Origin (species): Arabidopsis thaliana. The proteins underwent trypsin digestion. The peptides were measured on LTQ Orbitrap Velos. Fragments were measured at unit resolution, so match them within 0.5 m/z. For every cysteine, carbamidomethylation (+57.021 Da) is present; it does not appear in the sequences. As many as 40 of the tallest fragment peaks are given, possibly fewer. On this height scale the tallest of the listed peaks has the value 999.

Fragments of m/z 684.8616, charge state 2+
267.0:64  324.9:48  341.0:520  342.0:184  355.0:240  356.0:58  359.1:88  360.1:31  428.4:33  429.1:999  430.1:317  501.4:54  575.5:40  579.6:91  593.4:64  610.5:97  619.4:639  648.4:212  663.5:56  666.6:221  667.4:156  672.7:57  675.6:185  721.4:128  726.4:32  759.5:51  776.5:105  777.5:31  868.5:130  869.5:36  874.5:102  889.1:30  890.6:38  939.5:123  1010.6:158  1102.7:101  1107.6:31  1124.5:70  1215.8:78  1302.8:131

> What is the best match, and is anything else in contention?
YQSTLQFAANLL (firm)

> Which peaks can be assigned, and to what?
y3 = 359.1; y3 M+1 = 360.1; y5 = 501.4; b5 = 593.4; y6 = 648.4; b6 = 721.4; y7-NH3 = 759.5; y7 = 776.5; y7 M+1 = 777.5; b7 = 868.5; b7 M+1 = 869.5; b8 = 939.5; b9 = 1010.6; b10-NH3 = 1107.6; b10 = 1124.5

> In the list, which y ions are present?
y3, y5, y6 and y7.

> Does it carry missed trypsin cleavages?
No missed cleavages.